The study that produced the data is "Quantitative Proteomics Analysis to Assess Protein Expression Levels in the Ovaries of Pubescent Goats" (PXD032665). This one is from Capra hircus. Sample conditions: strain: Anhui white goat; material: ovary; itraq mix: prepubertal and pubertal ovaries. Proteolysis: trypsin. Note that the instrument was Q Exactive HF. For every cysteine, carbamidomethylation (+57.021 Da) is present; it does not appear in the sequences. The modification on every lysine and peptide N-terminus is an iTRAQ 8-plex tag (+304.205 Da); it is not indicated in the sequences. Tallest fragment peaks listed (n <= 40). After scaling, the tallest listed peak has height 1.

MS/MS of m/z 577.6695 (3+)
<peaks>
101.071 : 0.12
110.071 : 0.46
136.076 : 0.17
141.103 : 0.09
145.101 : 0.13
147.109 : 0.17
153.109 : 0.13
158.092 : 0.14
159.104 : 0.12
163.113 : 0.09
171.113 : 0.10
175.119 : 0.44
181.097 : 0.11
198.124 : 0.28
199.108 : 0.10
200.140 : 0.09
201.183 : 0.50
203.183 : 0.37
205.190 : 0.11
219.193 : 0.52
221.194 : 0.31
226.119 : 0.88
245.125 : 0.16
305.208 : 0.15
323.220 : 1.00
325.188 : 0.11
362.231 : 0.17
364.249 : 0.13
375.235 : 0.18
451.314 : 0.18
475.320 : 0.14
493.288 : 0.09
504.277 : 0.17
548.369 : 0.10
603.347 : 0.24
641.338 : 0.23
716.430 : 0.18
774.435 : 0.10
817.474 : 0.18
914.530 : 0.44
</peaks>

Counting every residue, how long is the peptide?
Its length is 13 residues.

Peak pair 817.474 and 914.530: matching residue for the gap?
gap=97.056; residue=proline (P); residue mass=97.053

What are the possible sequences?
PQVSTPTLVEISR - very strong

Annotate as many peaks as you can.
ion	m/z
imm. Q	101.071
y1-NH3	158.092
y1	175.119
y2-NH3	245.125
y3	375.235
y4	504.277
y5	603.347
b4	716.430
b5	817.474
b6	914.530

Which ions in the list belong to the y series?
y1, y3, y4 and y5.

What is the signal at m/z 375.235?
The identity of the m/z 375.235 peak is y3: the last 3 residues (ISR), charge 1+.

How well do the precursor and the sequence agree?
That is an error of -0.8 ppm, since the calculated m/z is 577.6700.

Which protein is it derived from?
Albumin (Fragments) (ALB, P85295), residues 58 to 70; it is shared, with other genes numbering 2.